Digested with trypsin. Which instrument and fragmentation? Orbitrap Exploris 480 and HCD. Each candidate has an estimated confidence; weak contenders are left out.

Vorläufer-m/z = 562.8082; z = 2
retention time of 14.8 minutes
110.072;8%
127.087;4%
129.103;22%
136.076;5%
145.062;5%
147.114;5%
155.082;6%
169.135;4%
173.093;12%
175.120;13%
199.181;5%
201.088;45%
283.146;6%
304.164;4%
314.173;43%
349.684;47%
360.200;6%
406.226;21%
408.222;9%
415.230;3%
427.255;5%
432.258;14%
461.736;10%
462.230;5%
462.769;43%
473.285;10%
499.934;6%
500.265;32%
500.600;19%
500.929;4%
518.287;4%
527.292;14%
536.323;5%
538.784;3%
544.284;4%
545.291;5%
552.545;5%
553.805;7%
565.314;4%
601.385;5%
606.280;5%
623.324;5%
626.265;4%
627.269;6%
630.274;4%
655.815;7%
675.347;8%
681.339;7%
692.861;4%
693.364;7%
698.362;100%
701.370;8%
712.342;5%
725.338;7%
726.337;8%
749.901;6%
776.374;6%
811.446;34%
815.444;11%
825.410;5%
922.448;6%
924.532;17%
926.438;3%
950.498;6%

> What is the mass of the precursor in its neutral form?
The calculation (m/z − 1.00728) × 2 returns 1123.602 Da.

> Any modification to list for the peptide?
Modifications to report: none.

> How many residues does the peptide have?
Length: 9 residues.

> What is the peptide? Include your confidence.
{"AELLHEKER": 0.99}

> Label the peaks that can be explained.
immonium H = 110.072; a2 = 173.093; y1 = 175.120; b2 = 201.088; y2 = 304.164; b3 = 314.173; y5^2 = 349.684; y6^2 = 406.226; y3-NH3 = 415.230; b4 = 427.255; y3 = 432.258; y7^2 = 462.769; y8-H2O^2 = 518.287; y8^2 = 527.292; parent-H2O^2 = 553.805; b6-H2O = 675.347; y5-NH3 = 681.339; b6 = 693.364; y5 = 698.362; y6 = 811.446; y7 = 924.532; b8 = 950.498

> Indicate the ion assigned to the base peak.
At m/z 698.362: y5, corresponding to the last 5 residues (HEKER), charge 1+.

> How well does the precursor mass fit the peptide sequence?
The m/z should be 562.8066 in theory, so the error is +2.9 ppm.

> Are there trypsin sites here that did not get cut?
It contains 1, located after K7.